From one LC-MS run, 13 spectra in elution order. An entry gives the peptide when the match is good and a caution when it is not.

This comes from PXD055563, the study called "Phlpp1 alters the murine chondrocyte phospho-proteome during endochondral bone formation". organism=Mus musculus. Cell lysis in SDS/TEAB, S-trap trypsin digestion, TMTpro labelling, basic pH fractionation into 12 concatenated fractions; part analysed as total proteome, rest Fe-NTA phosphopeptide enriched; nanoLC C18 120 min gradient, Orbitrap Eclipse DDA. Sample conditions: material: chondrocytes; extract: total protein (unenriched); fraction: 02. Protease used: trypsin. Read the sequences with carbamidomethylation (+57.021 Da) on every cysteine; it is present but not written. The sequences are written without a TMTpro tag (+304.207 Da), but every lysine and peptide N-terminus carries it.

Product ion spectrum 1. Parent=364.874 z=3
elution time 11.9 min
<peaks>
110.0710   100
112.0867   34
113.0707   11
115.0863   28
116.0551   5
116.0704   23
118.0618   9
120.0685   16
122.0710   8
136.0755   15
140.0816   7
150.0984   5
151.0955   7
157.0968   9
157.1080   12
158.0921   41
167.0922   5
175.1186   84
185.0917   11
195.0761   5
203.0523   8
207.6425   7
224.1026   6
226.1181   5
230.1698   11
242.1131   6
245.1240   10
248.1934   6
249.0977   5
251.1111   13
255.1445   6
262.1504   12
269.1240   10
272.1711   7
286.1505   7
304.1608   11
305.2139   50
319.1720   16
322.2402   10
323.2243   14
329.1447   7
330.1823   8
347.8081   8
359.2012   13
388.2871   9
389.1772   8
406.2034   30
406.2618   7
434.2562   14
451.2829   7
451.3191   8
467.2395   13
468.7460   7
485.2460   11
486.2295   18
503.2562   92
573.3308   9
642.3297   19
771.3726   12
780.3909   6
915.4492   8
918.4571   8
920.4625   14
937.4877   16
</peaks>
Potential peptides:
  ERPSGSR (98%)
PTMs: only the fixed ones; Bonds covered: 6 of 6; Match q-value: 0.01; Neutral mass: 1091.600 Da; Order not fixed by the main ion series: none
What each peak is: imm(R-NH3) = 112.0867, y1-H2O+ = 157.1080, y1-NH3+ = 158.0921, y1+ = 175.1186, internal-PSG-H2O = 224.1026, internal-PSG = 242.1131, y2-NH3+ = 245.1240, y2+ = 262.1504, tag ion = 305.2139, y3+ = 319.1720, internal-PSGS = 329.1447, y6++ = 330.1823, precursor-NH3+++ = 359.2012, y4-NH3+ = 389.1772, y4+ = 406.2034, a1+ = 406.2618, b1+ = 434.2562, y5-H2O+ = 485.2460, y5-NH3+ = 486.2295, y5+ = 503.2562, b2-NH3+ = 573.3308, y6-NH3+ = 642.3297

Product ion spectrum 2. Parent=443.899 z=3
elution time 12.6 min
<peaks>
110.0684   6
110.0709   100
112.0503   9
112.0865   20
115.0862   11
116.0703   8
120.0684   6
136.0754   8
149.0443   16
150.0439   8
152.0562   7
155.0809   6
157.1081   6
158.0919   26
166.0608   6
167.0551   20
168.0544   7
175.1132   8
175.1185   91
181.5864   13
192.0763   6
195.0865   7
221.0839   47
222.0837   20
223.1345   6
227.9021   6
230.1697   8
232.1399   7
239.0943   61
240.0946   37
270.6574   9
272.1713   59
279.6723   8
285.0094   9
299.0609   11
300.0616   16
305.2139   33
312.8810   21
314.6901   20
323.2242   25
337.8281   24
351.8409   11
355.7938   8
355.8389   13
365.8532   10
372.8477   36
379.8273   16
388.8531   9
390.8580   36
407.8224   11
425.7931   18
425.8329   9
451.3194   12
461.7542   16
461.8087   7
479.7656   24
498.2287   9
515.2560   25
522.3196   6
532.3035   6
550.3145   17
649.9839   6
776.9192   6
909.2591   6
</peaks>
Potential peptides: no reliable match
Neutral mass: 1328.675 Da

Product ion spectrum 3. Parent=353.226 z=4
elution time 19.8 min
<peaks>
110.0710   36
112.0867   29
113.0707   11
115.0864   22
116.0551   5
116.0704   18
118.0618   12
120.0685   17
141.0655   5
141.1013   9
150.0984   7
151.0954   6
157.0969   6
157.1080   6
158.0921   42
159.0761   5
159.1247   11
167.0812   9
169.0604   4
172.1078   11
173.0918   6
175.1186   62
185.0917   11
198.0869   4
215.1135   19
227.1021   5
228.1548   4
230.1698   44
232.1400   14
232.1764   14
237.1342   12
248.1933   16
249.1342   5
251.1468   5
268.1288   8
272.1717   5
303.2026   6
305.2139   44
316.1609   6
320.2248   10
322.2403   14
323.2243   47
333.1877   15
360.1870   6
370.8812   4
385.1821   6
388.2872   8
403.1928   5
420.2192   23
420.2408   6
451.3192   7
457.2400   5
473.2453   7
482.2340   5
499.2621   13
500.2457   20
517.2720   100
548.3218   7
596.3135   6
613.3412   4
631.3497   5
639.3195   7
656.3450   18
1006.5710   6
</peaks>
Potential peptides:
  KRPSTGR (98%)
PTMs: only the fixed ones; Bonds covered: 5 of 6; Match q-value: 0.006; Neutral mass: 1408.875 Da; Order not fixed by the main ion series: K1-R2
What each peak is: imm(R-NH3) = 112.0867, y1-H2O+ = 157.1080, y1-NH3+ = 158.0921, y1+ = 175.1186, y2-NH3+ = 215.1135, y2+ = 232.1400, tag ion = 305.2139, y3-NH3+ = 316.1609, y3+ = 333.1877, y4-NH3+ = 403.1928, y4+ = 420.2192, y5-H2O+ = 499.2621, y5-NH3+ = 500.2457, y5+ = 517.2720, y6-NH3+ = 656.3450

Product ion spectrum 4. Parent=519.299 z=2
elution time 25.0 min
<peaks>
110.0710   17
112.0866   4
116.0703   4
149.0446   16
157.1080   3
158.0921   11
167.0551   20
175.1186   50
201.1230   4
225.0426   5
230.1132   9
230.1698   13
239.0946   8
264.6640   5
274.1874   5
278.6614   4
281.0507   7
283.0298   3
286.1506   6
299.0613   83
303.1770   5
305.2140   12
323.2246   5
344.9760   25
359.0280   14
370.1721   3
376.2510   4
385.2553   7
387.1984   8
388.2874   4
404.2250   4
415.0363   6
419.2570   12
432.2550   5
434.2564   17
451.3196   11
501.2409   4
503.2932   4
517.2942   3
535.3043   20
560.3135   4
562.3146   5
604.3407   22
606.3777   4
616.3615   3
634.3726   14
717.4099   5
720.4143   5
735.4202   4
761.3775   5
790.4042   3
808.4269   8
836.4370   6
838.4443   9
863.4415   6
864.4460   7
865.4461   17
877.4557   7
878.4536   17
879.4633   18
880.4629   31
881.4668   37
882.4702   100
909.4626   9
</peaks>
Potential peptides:
  ETVTAGR (20%)
  ETVATGR (5%)
Two adjacent residues could be the other way round.
Neutral mass: 1036.583 Da
What each peak is, taking the likeliest candidate: imm(R-NH3) = 112.0866, y1-H2O+ = 157.1080, y1-NH3+ = 158.0921, y1+ = 175.1186, internal-TAG = 230.1132, y3-NH3+ = 286.1506, y3+ = 303.1770, tag ion = 305.2140, y4-NH3+ = 387.1984, y4+ = 404.2250, b1+ = 434.2564, y5+ = 503.2932, b2-H2O+ = 517.2942, b2+ = 535.3043, y6+ = 604.3407, a3+ = 606.3777, b3-H2O+ = 616.3615, b3+ = 634.3726, b4-H2O+ = 717.4099, b4+ = 735.4202

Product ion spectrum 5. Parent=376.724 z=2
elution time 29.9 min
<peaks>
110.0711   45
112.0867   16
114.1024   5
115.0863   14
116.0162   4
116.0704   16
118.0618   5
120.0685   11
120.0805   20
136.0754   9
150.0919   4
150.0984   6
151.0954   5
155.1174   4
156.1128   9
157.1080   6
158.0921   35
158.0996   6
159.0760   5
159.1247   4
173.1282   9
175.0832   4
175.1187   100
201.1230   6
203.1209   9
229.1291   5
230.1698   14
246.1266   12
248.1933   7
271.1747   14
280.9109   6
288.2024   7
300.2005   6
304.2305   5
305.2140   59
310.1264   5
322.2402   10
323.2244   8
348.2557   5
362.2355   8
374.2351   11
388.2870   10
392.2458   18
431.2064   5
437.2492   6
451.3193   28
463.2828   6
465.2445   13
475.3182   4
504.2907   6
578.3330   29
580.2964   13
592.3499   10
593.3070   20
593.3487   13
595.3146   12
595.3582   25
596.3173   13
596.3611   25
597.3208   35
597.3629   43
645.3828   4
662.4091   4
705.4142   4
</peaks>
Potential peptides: none found
Neutral mass: 751.433 Da

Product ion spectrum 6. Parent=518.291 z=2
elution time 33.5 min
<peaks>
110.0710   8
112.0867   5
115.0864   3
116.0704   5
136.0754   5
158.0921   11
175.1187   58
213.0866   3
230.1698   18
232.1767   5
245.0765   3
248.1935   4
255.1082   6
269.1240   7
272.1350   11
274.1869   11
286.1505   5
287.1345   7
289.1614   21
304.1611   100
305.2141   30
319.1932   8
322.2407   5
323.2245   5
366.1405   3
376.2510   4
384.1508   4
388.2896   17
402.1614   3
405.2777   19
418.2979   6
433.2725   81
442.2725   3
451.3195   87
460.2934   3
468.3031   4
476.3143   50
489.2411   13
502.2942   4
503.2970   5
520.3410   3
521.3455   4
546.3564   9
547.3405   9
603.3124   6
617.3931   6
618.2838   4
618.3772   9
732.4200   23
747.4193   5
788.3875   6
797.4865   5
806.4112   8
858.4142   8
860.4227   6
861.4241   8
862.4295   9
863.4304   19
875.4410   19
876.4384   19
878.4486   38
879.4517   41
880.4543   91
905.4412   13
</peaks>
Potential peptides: no peptide assigned
Neutral mass: 1034.567 Da

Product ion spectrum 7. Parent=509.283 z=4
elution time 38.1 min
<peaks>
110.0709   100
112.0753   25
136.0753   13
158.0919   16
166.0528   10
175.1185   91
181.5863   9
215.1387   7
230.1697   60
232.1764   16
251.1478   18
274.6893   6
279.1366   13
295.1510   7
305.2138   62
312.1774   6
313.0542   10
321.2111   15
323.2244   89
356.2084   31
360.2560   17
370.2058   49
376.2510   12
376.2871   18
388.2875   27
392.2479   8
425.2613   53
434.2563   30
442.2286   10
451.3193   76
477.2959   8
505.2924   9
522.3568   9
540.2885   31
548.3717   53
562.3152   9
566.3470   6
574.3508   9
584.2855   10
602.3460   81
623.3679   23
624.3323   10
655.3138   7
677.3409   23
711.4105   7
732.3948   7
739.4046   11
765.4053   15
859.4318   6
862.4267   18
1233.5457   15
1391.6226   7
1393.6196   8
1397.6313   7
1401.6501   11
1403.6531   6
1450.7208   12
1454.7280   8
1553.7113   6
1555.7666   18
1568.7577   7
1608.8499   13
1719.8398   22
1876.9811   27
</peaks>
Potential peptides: unassigned
Neutral mass: 2033.103 Da

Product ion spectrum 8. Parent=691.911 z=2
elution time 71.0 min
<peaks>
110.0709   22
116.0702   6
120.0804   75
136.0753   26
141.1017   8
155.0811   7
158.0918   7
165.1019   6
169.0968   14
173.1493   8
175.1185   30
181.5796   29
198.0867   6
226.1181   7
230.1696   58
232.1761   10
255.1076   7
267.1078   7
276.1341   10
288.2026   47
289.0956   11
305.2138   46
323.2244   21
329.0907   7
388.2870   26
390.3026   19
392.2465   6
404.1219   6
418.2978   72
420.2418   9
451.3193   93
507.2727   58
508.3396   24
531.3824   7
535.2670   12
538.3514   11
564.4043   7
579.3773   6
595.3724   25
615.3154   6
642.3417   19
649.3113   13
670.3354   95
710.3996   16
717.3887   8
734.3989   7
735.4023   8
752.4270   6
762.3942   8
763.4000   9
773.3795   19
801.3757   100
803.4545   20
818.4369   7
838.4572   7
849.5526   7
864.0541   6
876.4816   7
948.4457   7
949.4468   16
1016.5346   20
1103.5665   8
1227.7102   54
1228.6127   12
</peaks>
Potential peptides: none found
Neutral mass: 1381.807 Da

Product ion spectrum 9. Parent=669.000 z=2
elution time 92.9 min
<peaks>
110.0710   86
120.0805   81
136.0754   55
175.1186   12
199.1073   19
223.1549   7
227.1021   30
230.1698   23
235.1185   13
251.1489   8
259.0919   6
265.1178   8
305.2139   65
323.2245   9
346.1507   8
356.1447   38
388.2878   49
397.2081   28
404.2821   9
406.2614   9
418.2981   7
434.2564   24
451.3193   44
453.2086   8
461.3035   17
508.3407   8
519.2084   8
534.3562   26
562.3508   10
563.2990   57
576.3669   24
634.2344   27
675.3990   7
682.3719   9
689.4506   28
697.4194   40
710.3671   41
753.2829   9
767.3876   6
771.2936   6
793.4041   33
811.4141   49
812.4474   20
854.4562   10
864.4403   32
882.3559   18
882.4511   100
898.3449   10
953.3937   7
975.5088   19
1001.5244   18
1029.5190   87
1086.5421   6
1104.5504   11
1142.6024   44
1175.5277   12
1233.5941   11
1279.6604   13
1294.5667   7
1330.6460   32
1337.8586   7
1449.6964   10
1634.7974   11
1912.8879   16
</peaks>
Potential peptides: no reliable match
Neutral mass: 1335.985 Da

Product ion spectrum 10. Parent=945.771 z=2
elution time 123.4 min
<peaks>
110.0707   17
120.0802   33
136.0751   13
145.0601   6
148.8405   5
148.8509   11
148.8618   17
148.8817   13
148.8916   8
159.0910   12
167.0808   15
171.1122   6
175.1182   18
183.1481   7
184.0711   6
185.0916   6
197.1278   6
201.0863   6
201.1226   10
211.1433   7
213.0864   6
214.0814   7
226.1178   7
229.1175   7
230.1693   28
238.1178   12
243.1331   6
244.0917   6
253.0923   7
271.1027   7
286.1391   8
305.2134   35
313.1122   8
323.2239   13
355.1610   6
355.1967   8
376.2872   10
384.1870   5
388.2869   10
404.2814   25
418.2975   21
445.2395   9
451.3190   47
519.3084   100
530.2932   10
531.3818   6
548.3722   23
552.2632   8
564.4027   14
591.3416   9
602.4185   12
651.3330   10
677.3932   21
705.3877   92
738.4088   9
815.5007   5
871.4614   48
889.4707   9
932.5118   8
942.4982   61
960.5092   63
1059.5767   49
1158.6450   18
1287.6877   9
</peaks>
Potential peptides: unidentified
Neutral mass: 1889.527 Da

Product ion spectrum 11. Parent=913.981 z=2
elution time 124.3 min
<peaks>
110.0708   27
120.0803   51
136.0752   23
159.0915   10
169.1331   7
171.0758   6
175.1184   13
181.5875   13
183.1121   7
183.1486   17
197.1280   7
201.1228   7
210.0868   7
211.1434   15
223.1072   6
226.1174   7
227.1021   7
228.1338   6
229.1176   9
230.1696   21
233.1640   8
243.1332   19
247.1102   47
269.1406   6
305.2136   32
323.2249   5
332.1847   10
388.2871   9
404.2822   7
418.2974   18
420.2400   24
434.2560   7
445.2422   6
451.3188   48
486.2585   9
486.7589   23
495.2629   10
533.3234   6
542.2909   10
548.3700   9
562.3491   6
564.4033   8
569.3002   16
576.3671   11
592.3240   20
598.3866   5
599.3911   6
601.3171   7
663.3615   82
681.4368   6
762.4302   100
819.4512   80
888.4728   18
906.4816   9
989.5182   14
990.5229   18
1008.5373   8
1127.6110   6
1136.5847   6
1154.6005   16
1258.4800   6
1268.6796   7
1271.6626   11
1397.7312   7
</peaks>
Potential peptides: unidentified
Neutral mass: 1825.947 Da

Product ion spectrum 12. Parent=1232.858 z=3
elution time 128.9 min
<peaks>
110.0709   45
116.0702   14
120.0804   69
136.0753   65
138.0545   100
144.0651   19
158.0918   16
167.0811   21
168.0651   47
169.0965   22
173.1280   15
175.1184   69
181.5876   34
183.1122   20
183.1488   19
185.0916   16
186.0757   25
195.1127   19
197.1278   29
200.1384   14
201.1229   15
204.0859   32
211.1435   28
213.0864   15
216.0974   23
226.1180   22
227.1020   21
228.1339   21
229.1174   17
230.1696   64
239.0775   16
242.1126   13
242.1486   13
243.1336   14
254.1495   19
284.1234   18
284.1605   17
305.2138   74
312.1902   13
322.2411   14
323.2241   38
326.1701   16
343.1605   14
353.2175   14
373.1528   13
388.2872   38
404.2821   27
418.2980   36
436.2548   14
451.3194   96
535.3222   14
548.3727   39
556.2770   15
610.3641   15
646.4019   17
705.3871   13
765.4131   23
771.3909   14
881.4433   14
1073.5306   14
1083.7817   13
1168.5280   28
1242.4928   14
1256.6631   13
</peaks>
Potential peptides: unassigned
Neutral mass: 3695.552 Da

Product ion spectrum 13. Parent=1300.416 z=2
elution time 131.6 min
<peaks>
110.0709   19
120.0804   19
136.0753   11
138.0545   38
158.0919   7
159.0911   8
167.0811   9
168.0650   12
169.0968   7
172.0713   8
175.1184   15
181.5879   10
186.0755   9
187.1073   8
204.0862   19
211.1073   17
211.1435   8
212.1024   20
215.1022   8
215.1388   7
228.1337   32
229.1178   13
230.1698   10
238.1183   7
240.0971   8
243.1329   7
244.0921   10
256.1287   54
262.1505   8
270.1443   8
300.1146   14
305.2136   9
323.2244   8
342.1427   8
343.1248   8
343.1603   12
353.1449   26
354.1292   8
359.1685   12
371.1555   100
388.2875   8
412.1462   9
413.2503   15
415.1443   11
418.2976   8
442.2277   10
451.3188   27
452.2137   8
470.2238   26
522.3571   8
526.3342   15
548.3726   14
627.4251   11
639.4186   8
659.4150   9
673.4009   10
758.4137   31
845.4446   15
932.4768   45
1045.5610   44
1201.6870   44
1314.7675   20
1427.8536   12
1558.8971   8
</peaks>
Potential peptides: not identified
Neutral mass: 2598.817 Da